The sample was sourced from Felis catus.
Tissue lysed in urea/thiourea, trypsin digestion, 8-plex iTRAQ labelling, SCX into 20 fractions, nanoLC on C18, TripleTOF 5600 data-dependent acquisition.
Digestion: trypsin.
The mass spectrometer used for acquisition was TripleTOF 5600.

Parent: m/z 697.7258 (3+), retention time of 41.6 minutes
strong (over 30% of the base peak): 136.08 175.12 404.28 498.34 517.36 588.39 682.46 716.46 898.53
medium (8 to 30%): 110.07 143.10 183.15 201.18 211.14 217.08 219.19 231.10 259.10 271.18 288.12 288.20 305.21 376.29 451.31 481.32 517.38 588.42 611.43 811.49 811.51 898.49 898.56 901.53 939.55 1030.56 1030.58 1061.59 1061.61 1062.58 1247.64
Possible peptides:
1. (itraq8)-VLAQQGEYSEAIPILR: 99%
PTMs: an iTRAQ 8-plex tag on the N-terminus; Source protein: peptidylprolyl isomerase (FKBP8, A0ABI8AP23); Protein positions: 418-433; Order not shown by the fragments: P13-I14
Fragment annotation: {"b1": 404.28, "y4": 498.34, "b2": 517.36, "imm. Y": 136.08, "y6": 682.46, "y8": 898.53, "b3": 588.39, "y1": 175.12, "b4": 716.46, "cleaved tag": 305.21, "y4-NH3": 481.32, "y5": 611.43, "IP internal": 211.14, "b7": 1030.58, "IP-CO internal": 183.15, "y9": 1061.59, "y2-NH3": 271.18, "a1": 376.29, "SEA internal": 288.12, "y11": 1247.64, "SE internal": 217.08, "y7": 811.51, "y2": 288.20, "b6": 901.53}